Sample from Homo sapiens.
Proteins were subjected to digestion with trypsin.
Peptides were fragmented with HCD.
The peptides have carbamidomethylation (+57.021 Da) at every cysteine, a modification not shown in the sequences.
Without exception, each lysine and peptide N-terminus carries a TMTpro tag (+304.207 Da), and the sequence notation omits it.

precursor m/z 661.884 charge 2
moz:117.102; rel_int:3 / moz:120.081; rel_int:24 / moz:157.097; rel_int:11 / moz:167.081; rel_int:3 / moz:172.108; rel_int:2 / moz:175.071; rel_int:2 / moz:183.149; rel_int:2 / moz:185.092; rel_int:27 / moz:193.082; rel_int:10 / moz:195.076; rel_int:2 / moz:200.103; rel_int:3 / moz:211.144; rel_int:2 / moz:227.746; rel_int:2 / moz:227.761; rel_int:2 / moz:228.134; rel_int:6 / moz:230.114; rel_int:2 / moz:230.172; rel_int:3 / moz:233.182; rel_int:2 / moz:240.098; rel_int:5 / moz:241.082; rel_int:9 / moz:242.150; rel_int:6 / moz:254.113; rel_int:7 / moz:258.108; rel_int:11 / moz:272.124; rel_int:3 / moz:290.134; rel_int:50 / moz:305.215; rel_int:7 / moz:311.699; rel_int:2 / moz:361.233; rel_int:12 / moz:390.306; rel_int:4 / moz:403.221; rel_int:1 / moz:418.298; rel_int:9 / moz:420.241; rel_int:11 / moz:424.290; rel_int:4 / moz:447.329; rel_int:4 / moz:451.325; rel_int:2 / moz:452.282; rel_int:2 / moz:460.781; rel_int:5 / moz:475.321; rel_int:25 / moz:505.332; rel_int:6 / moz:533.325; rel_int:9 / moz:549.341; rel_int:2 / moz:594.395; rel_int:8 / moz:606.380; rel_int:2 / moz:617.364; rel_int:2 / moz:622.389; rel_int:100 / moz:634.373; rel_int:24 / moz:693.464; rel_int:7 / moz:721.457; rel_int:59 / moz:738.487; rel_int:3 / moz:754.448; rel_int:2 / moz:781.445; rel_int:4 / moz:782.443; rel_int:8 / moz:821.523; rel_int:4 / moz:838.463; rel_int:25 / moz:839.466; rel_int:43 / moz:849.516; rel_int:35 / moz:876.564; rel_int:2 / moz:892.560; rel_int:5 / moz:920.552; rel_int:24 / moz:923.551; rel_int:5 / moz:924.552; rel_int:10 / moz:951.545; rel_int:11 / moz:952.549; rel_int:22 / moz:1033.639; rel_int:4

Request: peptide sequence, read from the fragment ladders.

A precursor at m/z 661.884 with charge 2+ means a neutral mass of 1321.753 Da.

y series, C-terminal end first, starting from the mass of water plus a proton (19.018):
y2 193.082: +174.064 = tentatively S + S
y3 290.134: +97.052 = P
y4 403.221: +113.087 = L/I
From the last y ion to the intact peptide (MH+): 919.54 = a gap that this step does not resolve

Reading from the N-terminal end, the b series starts at a proton (1.007):
b2 475.321: +474.314 = a gap, perhaps A + V, or G + L/I, after taking off the terminal +304.21
b3 622.389: +147.068 = F
b4 721.457: +99.068 = V
b5 849.516: +128.059 = Q
b6 920.552: +71.036 = A
b7 1033.639: +113.087 = L/I
Last b ion to MH+ minus water: 271.11 = a gap, perhaps D + R

Partial sequence: (474.314 Da)FVQALP(174.064 Da). Leu and Ile weigh the same, so both are written L.

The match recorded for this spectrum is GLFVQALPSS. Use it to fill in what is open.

474.314 = [+304.2071]-GL (calculated 474.313)
174.064 = SS (calculated 174.064)
The peptide's calculated mass is 1321.757 Da.

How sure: 98%
Matched peaks: 622.39 b3; 721.46 b4; 290.13 y3; 849.52 b5; 185.09 internal PS; 475.32 b2; 920.55 b6; 120.08 imm. F; 157.10 internal PS-CO; 193.08 y2; 594.40 a3; 693.46 a4; 305.22 intact tag; 228.13 internal VQ; 892.56 a6; 821.52 a5; 447.33 a2; 1033.64 b7; 200.10 internal QA; 272.12 y3-H2O; 167.08 internal PS-H2O; 183.15 internal LP-CO; 211.14 internal LP; 175.07 y2-H2O; 172.11 internal QA-CO; 403.22 y4